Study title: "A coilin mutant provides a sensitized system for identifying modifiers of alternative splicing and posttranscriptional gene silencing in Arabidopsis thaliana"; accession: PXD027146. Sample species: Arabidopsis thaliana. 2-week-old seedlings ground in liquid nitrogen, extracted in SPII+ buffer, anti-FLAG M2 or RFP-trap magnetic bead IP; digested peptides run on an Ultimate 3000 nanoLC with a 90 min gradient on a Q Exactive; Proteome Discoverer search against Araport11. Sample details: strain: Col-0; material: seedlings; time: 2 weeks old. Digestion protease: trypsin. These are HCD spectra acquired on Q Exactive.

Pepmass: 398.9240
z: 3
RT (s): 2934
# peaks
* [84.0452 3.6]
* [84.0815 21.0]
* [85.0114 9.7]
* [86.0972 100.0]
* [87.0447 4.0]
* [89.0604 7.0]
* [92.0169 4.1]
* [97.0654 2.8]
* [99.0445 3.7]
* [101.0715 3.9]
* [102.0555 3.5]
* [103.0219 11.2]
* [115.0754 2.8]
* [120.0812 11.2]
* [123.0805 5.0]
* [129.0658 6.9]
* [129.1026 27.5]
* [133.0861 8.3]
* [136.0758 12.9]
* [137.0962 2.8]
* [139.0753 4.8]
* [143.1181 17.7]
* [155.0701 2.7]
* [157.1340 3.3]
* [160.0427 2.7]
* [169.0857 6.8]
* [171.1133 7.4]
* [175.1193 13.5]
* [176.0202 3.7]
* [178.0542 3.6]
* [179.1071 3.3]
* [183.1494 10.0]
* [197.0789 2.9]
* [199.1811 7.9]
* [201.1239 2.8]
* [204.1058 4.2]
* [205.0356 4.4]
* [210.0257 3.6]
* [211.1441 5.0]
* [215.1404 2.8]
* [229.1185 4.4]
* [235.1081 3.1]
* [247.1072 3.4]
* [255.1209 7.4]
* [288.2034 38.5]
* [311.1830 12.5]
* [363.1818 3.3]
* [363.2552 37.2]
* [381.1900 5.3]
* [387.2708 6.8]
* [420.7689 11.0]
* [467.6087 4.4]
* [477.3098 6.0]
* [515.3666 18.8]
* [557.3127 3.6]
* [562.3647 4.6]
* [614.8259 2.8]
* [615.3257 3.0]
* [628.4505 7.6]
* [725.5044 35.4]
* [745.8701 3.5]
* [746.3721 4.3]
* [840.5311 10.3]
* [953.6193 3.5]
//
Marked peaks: 86.0972 -> imm L/I, 288.2034 -> y2, 363.2552 -> y6^2, 725.5044 -> y6, 84.0815 -> imm K-17, 515.3666 -> y4, 143.1181 -> internal GI-28, 175.1193 -> y1, 420.7689 -> y7^2, 840.5311 -> y7, 183.1494 -> internal PL-28, 628.4505 -> y5, 171.1133 -> internal GI, 129.0658 -> b2, 387.2708 -> y3, 477.3098 -> y8^2, 211.1441 -> internal PL, 562.3647 -> y10^2, 229.1185 -> internal ID, 101.0715 -> a2, 953.6193 -> y8, 201.1239 -> internal ID-28
Ranking: {"AGIIDPLKVIR": "very high"}
Elemental formula: C55H99N15O14
Intensity explained: 61%